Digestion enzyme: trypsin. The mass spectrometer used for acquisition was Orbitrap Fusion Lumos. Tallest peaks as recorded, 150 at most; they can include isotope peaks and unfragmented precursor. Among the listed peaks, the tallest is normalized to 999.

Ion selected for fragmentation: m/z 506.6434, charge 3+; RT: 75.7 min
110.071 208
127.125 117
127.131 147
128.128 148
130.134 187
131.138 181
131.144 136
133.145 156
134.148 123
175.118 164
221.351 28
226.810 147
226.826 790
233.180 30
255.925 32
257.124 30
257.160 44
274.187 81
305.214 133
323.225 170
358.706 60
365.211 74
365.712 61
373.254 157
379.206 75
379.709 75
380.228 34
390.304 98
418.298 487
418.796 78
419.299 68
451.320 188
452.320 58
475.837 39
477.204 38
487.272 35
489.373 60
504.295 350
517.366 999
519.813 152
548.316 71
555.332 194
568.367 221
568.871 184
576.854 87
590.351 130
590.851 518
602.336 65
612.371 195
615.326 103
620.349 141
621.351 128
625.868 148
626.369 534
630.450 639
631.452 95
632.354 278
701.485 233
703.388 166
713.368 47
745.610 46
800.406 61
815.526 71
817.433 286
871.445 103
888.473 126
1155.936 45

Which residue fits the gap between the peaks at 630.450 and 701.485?
The distance between the peaks is 71.035, which fits the residue mass of alanine (A), 71.037.

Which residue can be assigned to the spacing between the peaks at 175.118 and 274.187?
Gap of 99.069 observed, consistent with residue mass 99.068 for valine (V).

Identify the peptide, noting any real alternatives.
[TMTpro]-LVLANAQMVVR (0.99)

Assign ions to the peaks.
y1 +R 175.118 | y2 +V 274.187 | y3 +V 373.254 | y4 +M 504.295 | y5 +Q 632.354 | y6 +A 703.388 | y7 +N 817.433 | y8 +A 888.473 | b1 +[TMTpro]-L 418.298 | b2 +V 517.366 | b3 +L 630.450 | b4 +A 701.485 | b5 +N 815.526 | y2-NH3 257.160 | y4-NH3 487.272 | y5-NH3 615.326 | y7-NH3 800.406 | y8-NH3 871.445 | a1 390.304 | a2 489.373 | internal-ANA 257.124 | intact tag 305.214 | reporter 127.125 | reporter 127.131 | reporter 128.128 | reporter 130.134 | reporter 131.138 | reporter 131.144 | reporter 133.145 | reporter 134.148 | b1+i 419.299 | b3+i 631.452

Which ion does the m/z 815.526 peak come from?
The peak at m/z 815.526 comes from b5, that is, the first 5 residues (LVLAN), charge 1+.

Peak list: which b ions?
b1, b2, b3, b4 and b5.

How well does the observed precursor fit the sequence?
Error 0.0 ppm vs. calculated m/z 506.6434.

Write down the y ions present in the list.
y1, y2, y3, y4, y5, y6, y7 and y8.